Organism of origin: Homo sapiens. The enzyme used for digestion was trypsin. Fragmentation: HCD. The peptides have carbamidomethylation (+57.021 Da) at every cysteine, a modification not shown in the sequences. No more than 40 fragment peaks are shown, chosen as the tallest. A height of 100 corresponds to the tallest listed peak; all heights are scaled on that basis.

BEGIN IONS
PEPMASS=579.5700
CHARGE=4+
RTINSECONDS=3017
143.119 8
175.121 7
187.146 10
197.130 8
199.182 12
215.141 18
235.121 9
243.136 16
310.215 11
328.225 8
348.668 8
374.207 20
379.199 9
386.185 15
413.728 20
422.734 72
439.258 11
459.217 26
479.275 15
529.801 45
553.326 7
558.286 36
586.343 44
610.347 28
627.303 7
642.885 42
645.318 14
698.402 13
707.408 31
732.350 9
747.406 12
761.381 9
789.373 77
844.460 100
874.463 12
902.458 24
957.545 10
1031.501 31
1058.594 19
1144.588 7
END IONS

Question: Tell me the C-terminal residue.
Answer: Arginine, i.e. R.

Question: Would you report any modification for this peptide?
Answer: Nope.

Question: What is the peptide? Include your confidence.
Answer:
  RNMGVSSGLELITLPHGHQLR (prob. 99%)

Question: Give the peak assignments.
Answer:
| m/z | ion |
|---|---|
| 175.121 | y1 |
| 187.146 | int. IT-28 |
| 197.130 | int. IT-18 |
| 215.141 | int. IT |
| 235.121 | int. PH |
| 243.136 | int. LE |
| 310.215 | int. LIT-18 |
| 328.225 | int. LIT |
| 374.207 | y6(2+) |
| 386.185 | b8-18(2+) |
| 422.734 | y7(2+) |
| 459.217 | b4 |
| 479.275 | y8(2+) |
| 529.801 | y9(2+) |
| 553.326 | y4 |
| 558.286 | b5 |
| 586.343 | y10(2+) |
| 610.347 | y5 |
| 627.303 | b6-18 |
| 642.885 | y11(2+) |
| 645.318 | b6 |
| 698.402 | y12-18(2+) |
| 707.408 | y12(2+) |
| 732.350 | b7 |
| 747.406 | y6 |
| 761.381 | a8 |
| 789.373 | b8 |
| 844.460 | y7 |
| 874.463 | a9 |
| 902.458 | b9 |
| 957.545 | y8 |
| 1031.501 | b10 |
| 1058.594 | y9 |
| 1144.588 | b11 |

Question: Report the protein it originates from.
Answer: Breast cancer anti-estrogen resistance protein 3 (BCAR3, O75815), residues 575 to 595.